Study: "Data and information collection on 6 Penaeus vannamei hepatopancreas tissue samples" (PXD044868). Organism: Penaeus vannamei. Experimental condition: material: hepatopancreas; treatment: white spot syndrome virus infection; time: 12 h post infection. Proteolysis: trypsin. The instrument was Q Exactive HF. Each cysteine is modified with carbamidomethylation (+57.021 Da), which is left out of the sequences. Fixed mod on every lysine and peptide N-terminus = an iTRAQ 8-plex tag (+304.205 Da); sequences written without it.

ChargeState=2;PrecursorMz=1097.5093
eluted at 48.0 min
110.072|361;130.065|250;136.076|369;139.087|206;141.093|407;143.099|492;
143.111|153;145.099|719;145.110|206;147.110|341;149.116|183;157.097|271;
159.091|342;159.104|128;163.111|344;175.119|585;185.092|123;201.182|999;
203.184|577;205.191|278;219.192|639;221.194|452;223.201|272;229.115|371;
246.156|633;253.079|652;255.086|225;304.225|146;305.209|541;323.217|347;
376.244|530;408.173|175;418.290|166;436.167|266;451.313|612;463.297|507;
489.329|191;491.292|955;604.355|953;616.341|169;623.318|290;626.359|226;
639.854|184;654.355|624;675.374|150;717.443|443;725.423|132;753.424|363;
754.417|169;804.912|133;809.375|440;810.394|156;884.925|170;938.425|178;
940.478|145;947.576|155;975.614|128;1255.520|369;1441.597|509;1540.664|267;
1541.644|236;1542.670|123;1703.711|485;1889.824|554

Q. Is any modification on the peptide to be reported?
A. Modifications to report: none.

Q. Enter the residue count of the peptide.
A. It contains 16 residues.

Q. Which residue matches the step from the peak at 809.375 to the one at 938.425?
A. The gap comes to 129.050. The residue that fits is glutamate (E), residue mass 129.043.

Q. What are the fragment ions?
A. 175.119 is y1 | 246.156 is y2 | 623.318 is y5 | 809.375 is y7 | 938.425 is y8 | 1255.520 is y11 | 1441.597 is y13 | 1540.664 is y14 | 1703.711 is y15 | 491.292 is b1 | 654.355 is b2 | 753.424 is b3 | 463.297 is a1 | 626.359 is a2 | 725.423 is a3 | 136.076 is Y immonium | 159.091 is W immonium

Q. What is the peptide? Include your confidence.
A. WYVGEGMEEGEFTEAR, probability 0.99

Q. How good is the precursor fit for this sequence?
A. We calculate m/z 1097.5068, so the error is +2.2 ppm.